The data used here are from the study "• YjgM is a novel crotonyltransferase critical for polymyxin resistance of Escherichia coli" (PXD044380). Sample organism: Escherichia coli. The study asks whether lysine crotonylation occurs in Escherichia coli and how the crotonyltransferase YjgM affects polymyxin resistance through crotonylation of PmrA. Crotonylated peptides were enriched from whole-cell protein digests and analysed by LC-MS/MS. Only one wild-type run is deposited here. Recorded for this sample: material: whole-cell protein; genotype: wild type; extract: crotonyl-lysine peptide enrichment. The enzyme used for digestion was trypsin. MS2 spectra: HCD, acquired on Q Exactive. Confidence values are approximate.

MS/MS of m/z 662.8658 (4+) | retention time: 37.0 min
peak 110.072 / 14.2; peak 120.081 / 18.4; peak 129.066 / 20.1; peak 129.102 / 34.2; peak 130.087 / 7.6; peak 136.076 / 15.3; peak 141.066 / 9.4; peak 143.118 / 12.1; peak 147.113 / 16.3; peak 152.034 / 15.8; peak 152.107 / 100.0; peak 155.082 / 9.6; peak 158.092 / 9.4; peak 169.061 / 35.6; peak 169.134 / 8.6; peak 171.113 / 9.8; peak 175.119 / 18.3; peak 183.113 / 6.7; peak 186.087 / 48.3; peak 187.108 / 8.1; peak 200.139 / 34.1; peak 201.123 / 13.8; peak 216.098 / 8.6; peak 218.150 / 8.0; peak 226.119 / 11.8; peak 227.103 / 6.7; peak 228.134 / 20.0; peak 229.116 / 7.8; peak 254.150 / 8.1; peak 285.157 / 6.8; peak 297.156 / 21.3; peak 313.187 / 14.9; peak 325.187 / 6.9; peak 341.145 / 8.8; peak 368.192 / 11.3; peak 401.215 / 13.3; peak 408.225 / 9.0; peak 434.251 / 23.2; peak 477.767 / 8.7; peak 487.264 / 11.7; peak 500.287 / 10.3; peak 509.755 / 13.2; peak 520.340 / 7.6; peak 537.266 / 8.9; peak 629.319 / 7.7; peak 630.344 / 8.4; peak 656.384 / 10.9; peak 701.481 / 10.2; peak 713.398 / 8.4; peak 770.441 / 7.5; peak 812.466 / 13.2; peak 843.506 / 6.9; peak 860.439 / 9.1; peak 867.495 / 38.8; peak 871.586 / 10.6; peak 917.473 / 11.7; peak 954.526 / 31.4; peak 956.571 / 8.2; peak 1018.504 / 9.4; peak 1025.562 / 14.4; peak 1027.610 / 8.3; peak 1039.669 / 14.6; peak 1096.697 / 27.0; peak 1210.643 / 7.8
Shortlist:
1) GQPSKPFVGVLSAGINAASPNK(cr)ELAK	90%
PTMs: crotonylation on K22
Elemental formula: C119H194N32O36
Calculated monoisotopic mass: 2647.4334 Da
Mass error: +0.3 ppm
Intensity explained: 44%
Cleavages seen: 8 of 25
Source protein: Maltose/maltodextrin-binding periplasmic protein (malE, P0AEY0)
Position in protein: 278-303
Organism: Escherichia coli
Precursor neutral mass: 2647.434 Da
Order taken from the database: G1-Q2, P3-I15, N16-A17, N21-L24
Assigned peaks:
peak 110.072 / 14.2 ?; peak 120.081 / 18.4 F immonium; peak 129.066 / 20.1 ?; peak 129.102 / 34.2 y1-H2O; peak 130.087 / 7.6 y1-NH3; peak 136.076 / 15.3 ?; peak 141.066 / 9.4 ?; peak 143.118 / 12.1 ?; peak 147.113 / 16.3 y1; peak 152.034 / 15.8 ?; peak 152.107 / 100.0 ?; peak 155.082 / 9.6 ?; peak 158.092 / 9.4 a2; peak 169.061 / 35.6 b2-NH3; peak 169.134 / 8.6 ?; peak 171.113 / 9.8 ?; peak 175.119 / 18.3 ?; peak 183.113 / 6.7 ?; peak 186.087 / 48.3 b2; peak 187.108 / 8.1 ?; peak 200.139 / 34.1 y2-H2O; peak 201.123 / 13.8 y2-NH3; peak 216.098 / 8.6 int(SAG); peak 218.150 / 8.0 y2; peak 226.119 / 11.8 ?; peak 227.103 / 6.7 ?; peak 228.134 / 20.0 ?; peak 229.116 / 7.8 ?; peak 254.150 / 8.1 ?; peak 285.157 / 6.8 int(GIN); peak 297.156 / 21.3 ?; peak 313.187 / 14.9 int(PSK); peak 325.187 / 6.9 ?; peak 341.145 / 8.8 ?; peak 368.192 / 11.3 ?; peak 401.215 / 13.3 int(PFVG); peak 408.225 / 9.0 int(PNK(cr)); peak 434.251 / 23.2 y7++; peak 477.767 / 8.7 y8++; peak 487.264 / 11.7 ?; peak 500.287 / 10.3 int(PFVGV); peak 509.755 / 13.2 ?; peak 520.340 / 7.6 ?; peak 537.266 / 8.9 int(PNK(cr)E); peak 629.319 / 7.7 ?; peak 630.344 / 8.4 ?; peak 656.384 / 10.9 ?; peak 701.481 / 10.2 ?; peak 713.398 / 8.4 ?; peak 770.441 / 7.5 y6; peak 812.466 / 13.2 ?; peak 843.506 / 6.9 ?; peak 860.439 / 9.1 ?; peak 867.495 / 38.8 y7; peak 871.586 / 10.6 ?; peak 917.473 / 11.7 ?; peak 954.526 / 31.4 y8; peak 956.571 / 8.2 ?; peak 1018.504 / 9.4 ?; peak 1025.562 / 14.4 y9; peak 1027.610 / 8.3 ?; peak 1039.669 / 14.6 ?; peak 1096.697 / 27.0 ?; peak 1210.643 / 7.8 y11